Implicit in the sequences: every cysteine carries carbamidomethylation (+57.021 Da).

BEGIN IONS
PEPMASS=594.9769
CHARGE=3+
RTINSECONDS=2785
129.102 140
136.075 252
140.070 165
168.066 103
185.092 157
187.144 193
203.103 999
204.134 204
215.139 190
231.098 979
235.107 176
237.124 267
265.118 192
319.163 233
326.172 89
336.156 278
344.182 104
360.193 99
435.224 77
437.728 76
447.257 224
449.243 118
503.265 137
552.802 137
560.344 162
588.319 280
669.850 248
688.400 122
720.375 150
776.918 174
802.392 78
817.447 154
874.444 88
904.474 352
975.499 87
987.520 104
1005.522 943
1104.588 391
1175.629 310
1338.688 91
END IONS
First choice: TELTYAVTSEQIKDGK
How sure: 99%
Close rivals: none in contention
Modifications: none
Formula: C77H127N19O29
Precursor error: +2.3 ppm
Share of listed intensity explained: 91%
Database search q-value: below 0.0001
Protein match: acid phosphatase (GAP50, A0A125YT84)
Precursor neutral mass: 1781.909 Da
Stretches of unproven order: T1-E2, G15-K16
Annotation:
* 129.102 = y(1)-18
* 136.075 = Imm-Y
* 187.144 = int. LT-28
* 203.103 = a(2)
* 204.134 = y(2)
* 215.139 = int. LT
* 231.098 = b(2)
* 235.107 = int. YA
* 237.124 = int. TY-28
* 265.118 = int. TY
* 319.163 = y(3)
* 326.172 = b(3)-18
* 336.156 = int. TYA
* 344.182 = b(3)
* 435.224 = int. TYAV
* 447.257 = y(4)
* 449.243 = int. LTYA
* 503.265 = y(9)^2
* 552.802 = y(10)^2
* 560.344 = y(5)
* 588.319 = y(11)^2
* 669.850 = y(12)^2
* 688.400 = y(6)
* 720.375 = y(13)^2
* 776.918 = y(14)^2
* 817.447 = y(7)
* 904.474 = y(8)
* 987.520 = y(9)-18
* 1005.522 = y(9)
* 1104.588 = y(10)
* 1175.629 = y(11)
* 1338.688 = y(12)

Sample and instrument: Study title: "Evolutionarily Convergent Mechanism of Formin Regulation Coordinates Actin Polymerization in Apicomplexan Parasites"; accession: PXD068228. The sample was sourced from Toxoplasma gondii ME49. Digested with trypsin. Spectra were acquired on Orbitrap Eclipse.